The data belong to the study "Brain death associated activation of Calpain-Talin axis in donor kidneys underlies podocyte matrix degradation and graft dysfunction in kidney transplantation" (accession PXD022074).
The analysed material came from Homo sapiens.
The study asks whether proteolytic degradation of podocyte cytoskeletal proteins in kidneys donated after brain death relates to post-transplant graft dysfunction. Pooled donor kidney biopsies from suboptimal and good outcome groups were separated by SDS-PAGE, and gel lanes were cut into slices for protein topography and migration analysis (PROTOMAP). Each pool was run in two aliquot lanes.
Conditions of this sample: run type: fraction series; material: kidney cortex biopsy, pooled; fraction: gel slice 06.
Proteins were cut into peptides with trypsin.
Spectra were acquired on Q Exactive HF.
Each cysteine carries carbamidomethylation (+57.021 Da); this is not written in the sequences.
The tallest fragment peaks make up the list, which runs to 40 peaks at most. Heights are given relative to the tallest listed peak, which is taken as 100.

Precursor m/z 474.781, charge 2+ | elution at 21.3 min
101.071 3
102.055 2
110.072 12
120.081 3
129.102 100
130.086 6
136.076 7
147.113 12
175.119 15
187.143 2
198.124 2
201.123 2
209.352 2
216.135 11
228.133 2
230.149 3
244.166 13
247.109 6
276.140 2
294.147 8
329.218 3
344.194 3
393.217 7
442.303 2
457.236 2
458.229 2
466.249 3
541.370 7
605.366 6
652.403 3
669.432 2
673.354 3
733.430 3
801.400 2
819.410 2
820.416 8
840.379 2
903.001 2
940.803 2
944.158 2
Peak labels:
147.113,y1
294.147,y2
393.217,y3
605.366,y5
733.430,y6
216.135,b2
344.194,b3
129.102,y1-H2O
130.086,y1-NH3
230.149,y2-CH4SO
276.140,y2-H2O
329.218,y3-CH4SO
442.303,y4-CH4SO
541.370,y5-CH4SO
669.432,y6-CH4SO
198.124,b2-H2O
101.071,imm. Q
Assignment: SKQVIVM(ox)K
How sure: 99%
PTMs: oxidation on M7
Elemental formula: C41H77N11O12S
Calculated monoisotopic mass: 947.5474 Da
Intensity explained: 65%
Cleavages seen: 5 of 7
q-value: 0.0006
Protein match: NAD(P) transhydrogenase, mitochondrial (NNT, Q13423)
Species: Homo sapiens
Measured neutral mass: 947.547 Da
Residues whose order the peaks leave open: S1-K2, V4-I5